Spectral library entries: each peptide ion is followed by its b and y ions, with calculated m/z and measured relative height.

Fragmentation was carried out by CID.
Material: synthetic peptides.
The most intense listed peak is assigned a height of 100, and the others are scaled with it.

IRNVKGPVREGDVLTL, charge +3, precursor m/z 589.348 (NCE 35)
233.15, 8% y2; 242.16, 1% b4++; 270.19, 1% b2; 306.20, 1% b5++; 334.71, 1% b6++; 346.23, 1% y3; 383.24, 1% b7++; 384.24, 1% b3;
432.77, 1% b8++; 445.30, 1% y4; 451.75, 1% y8++; 483.30, 1% b4; 501.28, 1% y9++; 510.82, 1% b9++; 549.81, 1% y10++; 560.33, 1% y5;
575.35, 1% b10++; 578.32, 1% y11++; 603.86, 1% b11++; 611.40, 2% b5; 617.35, 1% y6; 642.37, 1% y12++; 661.37, 10% b12++; 668.42, 1% b6;
710.90, 21% b13++; 746.39, 1% y7; 748.93, 1% y14++; 765.47, 1% b7; 767.45, 100% b14++; 817.97, 20% b15++; 826.98, 3% y15++; 864.54, 1% b8;
902.49, 1% y8; 1020.64, 1% b9; 1098.62, 1% y10; 1155.64, 1% y11; 1283.73, 1% y12

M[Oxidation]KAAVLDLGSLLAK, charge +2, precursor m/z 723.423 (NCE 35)
218.15, 2% y2; 276.14, 13% b2; 331.23, 11% y3; 347.17, 12% b3; 351.23, 3% y7++; 373.20, 2% b7++; 408.74, 5% y8++; 418.21, 13% b4;
444.32, 5% y4; 458.25, 6% b9++; 465.29, 2% y9++; 517.28, 26% b5; 531.35, 6% y5; 550.34, 5% y11++; 558.31, 12% b11++; 588.37, 61% y6;
630.36, 28% b6; 649.91, 16% y13++; 650.37, 16% b13++; 701.46, 100% y7; 745.39, 18% b7; 816.48, 26% y8; 858.48, 14% b8; 915.50, 12% b9;
929.57, 56% y9; 1002.53, 4% b10; 1028.64, 30% y10; 1099.67, 34% y11; 1115.61, 5% b11; 1170.71, 32% y12; 1228.70, 8% b12; 1298.80, 10% y13;
1299.73, 11% b13

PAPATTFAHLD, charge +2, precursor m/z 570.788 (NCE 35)
169.10, 4% b2; 247.13, 1% y2; 266.15, 1% b3; 337.19, 2% b4; 352.17, 1% y6++; 384.19, 2% y3; 438.22, 2% y8++; 438.23, 2% b5;
447.73, 5% b9++; 455.22, 3% y4; 486.74, 100% y9++; 504.27, 10% b10++; 522.26, 5% y10++; 539.28, 1% b6; 602.29, 3% y5; 686.35, 1% b7;
703.34, 4% y6; 757.39, 1% b8; 804.39, 6% y7; 875.43, 2% y8; 894.45, 2% b9; 972.48, 43% y9; 1007.53, 1% b10; 1043.52, 1% y10